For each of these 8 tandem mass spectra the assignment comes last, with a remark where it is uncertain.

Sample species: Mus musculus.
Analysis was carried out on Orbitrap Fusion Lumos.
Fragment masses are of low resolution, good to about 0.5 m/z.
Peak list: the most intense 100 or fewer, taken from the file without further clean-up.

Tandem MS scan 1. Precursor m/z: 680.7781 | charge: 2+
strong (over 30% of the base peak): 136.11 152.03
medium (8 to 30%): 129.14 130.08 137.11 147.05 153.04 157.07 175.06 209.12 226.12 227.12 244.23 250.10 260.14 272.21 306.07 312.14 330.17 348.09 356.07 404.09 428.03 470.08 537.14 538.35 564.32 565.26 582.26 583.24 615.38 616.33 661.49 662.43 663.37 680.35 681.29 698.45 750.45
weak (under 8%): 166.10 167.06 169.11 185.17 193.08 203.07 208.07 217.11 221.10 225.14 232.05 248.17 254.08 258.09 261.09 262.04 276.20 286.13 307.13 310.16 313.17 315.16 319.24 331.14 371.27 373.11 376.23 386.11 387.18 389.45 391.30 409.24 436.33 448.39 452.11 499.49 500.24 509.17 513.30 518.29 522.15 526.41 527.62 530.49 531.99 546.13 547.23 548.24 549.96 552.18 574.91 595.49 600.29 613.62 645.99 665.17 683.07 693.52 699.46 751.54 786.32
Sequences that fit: no confident match

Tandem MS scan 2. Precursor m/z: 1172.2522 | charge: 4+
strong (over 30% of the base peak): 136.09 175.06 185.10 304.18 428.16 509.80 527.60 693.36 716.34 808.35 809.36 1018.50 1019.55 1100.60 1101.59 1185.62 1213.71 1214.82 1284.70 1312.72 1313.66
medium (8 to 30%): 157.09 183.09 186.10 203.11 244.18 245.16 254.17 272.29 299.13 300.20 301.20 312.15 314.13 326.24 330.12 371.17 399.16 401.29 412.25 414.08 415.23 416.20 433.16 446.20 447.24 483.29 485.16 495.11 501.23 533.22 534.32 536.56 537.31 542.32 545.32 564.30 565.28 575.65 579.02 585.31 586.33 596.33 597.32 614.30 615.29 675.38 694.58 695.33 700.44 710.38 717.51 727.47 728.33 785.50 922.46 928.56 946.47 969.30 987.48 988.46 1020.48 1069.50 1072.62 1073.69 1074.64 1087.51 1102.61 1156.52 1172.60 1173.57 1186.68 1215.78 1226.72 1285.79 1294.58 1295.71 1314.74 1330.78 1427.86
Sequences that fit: no peptide assigned

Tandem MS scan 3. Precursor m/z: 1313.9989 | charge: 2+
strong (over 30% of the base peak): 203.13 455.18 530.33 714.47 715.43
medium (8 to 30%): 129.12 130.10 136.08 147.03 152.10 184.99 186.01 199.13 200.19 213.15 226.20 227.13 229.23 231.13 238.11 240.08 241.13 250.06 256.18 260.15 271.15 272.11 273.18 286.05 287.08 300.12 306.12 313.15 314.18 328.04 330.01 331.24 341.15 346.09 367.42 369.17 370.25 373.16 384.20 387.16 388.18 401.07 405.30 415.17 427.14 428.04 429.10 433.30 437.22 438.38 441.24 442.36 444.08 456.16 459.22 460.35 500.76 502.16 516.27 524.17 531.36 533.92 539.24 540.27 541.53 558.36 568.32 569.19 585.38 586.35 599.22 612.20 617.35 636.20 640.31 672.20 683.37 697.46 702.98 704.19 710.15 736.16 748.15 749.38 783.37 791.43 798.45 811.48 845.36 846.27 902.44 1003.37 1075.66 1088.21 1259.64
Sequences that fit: unidentified

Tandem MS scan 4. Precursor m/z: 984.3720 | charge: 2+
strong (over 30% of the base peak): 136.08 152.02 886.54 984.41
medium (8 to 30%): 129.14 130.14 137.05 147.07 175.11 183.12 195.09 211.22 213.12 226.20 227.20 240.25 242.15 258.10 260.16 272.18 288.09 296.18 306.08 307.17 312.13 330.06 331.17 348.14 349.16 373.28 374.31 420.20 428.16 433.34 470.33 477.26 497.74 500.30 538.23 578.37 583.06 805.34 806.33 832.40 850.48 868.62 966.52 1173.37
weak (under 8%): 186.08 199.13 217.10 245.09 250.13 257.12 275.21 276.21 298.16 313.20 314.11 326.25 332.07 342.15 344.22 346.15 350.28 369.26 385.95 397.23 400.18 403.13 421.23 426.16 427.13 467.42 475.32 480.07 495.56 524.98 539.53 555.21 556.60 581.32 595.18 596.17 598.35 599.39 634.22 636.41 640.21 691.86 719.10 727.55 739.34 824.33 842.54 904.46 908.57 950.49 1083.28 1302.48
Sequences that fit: unidentified

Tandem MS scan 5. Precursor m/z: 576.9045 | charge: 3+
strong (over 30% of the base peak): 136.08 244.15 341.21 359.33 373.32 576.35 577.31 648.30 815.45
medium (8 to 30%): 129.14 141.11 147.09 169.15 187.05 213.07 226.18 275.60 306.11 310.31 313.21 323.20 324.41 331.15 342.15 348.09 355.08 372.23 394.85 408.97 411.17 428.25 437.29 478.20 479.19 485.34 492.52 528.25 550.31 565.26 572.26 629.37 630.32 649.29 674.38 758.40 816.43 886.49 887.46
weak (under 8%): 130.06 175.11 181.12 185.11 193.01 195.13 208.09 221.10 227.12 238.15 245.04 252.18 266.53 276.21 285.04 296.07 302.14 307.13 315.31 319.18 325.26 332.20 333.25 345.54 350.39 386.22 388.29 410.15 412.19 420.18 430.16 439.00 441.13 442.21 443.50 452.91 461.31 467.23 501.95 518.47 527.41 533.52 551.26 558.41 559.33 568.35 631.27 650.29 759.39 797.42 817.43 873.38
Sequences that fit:
- SRS[+79.9663]PGT[+79.9663]PAGEGSGSPPK 0.90
- S[+79.9663]RSPGT[+79.9663]PAGEGSGSPPK 0.05
PTMs: phosphorylation on S3 and phosphorylation on T6
Explained intensity: 44%
Annotated peaks (top candidate):
y1-H2O 129.14
y1 147.09
b2-H2O or y2-H2O 226.18
y2 or b2 244.15
b3-H3PO4 313.21
y3-H2O 323.20
y3 341.21
b7-H3PO4 2+ 373.32
b3 411.17
b3 13C 412.19
y4 428.25
b9-H3PO4 2+ 437.29
y5 485.34
y11 2+ 492.52
b10-H3PO4 2+ 501.95
b5 565.26
y6 572.26
y7 629.37
y7 13C 630.32
b6-H3PO4 648.30
b6-H3PO4 13C 649.29
y8 758.40
y9 815.45
y9 13C 816.43
b9-H3PO4 873.38
y10 886.49
y10 13C 887.46

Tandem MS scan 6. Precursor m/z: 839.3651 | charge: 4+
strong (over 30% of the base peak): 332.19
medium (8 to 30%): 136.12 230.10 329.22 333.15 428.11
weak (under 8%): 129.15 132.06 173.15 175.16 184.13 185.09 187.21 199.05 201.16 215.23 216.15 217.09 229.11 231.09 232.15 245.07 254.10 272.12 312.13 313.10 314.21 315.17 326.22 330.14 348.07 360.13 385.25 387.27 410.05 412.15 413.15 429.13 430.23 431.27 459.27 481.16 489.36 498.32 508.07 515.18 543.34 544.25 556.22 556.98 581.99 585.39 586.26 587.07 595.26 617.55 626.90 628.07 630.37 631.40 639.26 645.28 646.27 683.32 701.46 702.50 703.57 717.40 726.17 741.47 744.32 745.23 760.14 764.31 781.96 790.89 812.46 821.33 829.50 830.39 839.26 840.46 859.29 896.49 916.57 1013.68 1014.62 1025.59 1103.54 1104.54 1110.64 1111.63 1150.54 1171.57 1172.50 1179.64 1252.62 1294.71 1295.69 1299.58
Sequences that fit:
- LGSEEEVDEDLTVDESSQDS[+79.9663]PPSQASLTPGR 0.60
- LGSEEEVDEDLT[+79.9663]VDESSQDSPPSQASLTPGR 0.20
- LGSEEEVDEDLTVDES[+79.9663]SQDSPPSQASLTPGR 0.15
Annotated peaks (top candidate):
y1 175.16
y2-NH3 215.23
a3 230.10
y3-NH3 312.13
y3 329.22
y5 543.34
y5 13C 544.25
y6 630.37
b6 645.28
y7 701.46
y7 13C 702.50
y8 829.50
y8 13C 830.39
b8 859.29
y9 916.57
y10 1013.68
y10 13C 1014.62
b10 1103.54
b10 13C 1104.54
y11 1110.64
y11 13C 1111.63

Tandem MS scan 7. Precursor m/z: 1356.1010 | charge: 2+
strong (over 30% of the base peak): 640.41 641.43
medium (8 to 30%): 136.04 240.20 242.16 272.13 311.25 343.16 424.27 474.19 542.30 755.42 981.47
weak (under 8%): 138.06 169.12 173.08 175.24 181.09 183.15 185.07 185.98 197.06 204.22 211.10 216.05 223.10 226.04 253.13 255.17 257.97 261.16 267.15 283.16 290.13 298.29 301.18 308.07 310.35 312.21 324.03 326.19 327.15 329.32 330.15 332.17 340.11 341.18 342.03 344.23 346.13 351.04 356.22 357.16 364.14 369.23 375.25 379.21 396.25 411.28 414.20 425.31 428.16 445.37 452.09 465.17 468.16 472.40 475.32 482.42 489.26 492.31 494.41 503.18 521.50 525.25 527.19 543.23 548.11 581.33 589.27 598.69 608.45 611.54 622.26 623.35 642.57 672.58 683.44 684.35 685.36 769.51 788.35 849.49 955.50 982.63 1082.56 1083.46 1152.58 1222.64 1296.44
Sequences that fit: none found

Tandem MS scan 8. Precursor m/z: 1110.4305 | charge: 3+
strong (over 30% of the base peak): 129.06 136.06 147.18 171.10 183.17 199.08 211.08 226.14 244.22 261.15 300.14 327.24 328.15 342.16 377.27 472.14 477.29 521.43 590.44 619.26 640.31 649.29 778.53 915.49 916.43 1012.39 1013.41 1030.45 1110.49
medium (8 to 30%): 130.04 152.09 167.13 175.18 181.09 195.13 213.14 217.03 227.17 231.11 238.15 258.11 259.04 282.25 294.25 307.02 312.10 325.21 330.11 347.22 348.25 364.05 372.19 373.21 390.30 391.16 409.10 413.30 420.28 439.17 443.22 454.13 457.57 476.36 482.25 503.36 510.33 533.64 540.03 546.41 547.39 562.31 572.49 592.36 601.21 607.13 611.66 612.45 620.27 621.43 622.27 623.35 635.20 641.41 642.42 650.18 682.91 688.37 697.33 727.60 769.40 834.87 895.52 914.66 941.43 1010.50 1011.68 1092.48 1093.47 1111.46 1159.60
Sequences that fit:
- TPTPLMANDSTETS[+79.9663]EAGEEEEDHEGDSENK 0.35
- TPTPLMANDS[+79.9663]TETSEAGEEEEDHEGDSENK 0.25
- TPTPLMANDSTET[+79.9663]SEAGEEEEDHEGDSENK 0.20
- TPTPLMANDST[+79.9663]ETSEAGEEEEDHEGDSENK 0.15
Annotated peaks (top candidate):
y1-H2O 129.06
y1 147.18
a2 171.10
b2-H2O 181.09
b2 199.08
y2 261.15
b3 300.14
y6 2+ 325.21
y3-H2O 372.19
y3 390.30
y4 477.29
b5 510.33
y5 592.36
b6-H2O 623.35
y6 649.29
y6 13C 650.18
y7 778.53
y8 915.49
b9 941.43
b10-H2O 1010.50
b19-H2O 2+ or y9-H2O 1012.39
y9 1030.45